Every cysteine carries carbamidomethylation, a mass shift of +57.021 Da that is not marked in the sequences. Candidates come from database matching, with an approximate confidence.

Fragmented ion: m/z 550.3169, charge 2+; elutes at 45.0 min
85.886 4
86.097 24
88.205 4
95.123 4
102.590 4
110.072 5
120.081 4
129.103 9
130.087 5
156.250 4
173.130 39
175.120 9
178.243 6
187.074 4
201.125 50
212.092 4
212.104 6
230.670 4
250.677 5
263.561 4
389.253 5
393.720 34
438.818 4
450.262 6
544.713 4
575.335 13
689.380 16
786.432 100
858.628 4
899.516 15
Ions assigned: 175.120 (y1), 389.253 (y3), 575.335 (y4), 689.380 (y5), 786.432 (y6), 393.720 (y6^2+), 899.516 (y7), 450.262 (y7^2+), 201.125 (b2), 173.130 (a2), 212.104 (int PN), 86.097 (imm(L/I))
Proposed sequence: SLLPNWTIR
Estimated confidence: 99%
Lower-ranked matches: -
Calculated monoisotopic mass: 1098.6186 Da
Mass error: +0.6 ppm
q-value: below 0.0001
Neutral mass: 1098.619 Da
Stretches of unproven order: S1-L2, T7-I8

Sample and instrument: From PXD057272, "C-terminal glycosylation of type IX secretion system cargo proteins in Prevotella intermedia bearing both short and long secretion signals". Taxonomy: Prevotella intermedia ATCC 25611 = DSM 20706. Protease for the digest: trypsin. The data come from Orbitrap Fusion Lumos.